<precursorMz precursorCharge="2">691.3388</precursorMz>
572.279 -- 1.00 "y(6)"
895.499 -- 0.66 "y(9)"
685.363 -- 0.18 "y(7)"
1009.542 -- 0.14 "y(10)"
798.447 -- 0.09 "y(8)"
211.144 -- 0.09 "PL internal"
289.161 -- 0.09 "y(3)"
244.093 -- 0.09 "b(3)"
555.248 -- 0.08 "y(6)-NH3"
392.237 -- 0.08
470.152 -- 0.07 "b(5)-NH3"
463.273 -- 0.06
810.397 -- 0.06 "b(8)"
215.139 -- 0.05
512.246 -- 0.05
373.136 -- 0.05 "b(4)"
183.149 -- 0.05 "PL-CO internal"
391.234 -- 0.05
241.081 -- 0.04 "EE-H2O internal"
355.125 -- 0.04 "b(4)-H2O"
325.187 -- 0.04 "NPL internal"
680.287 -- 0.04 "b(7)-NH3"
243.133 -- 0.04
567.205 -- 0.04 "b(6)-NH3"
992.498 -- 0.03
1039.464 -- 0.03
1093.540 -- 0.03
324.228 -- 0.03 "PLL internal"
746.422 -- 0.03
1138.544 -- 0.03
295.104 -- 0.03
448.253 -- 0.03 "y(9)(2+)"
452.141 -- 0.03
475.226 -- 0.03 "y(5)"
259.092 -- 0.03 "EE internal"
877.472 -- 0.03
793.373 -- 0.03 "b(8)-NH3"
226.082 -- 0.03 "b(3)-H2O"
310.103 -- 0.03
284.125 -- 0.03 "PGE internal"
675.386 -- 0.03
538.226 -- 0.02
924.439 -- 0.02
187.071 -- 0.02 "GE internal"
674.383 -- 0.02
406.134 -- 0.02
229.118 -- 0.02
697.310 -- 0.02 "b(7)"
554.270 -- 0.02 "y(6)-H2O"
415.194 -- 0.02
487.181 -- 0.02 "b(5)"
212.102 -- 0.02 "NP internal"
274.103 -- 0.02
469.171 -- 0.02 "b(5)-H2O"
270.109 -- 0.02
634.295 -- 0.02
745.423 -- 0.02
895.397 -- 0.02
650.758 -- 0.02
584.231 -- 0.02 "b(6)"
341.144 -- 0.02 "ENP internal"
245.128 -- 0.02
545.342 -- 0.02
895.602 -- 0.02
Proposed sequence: GGEENPLLPGEGGR
Confidence: 0.99
Modifications: none; Calculated monoisotopic mass: 1380.6634 Da; Error: -0.2 ppm; Species: Chlorobaculum tepidum; Residues the ladder does not order: G1-E3, G10-E11, G12-R14

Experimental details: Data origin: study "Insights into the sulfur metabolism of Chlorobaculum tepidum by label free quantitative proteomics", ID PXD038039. Sample source (organism): Chlorobaculum tepidum TLS. Experimental condition: material: whole cell lysate; time: 20 hours post incubation. Protease for the digest: trypsin. Fragmentation method: HCD.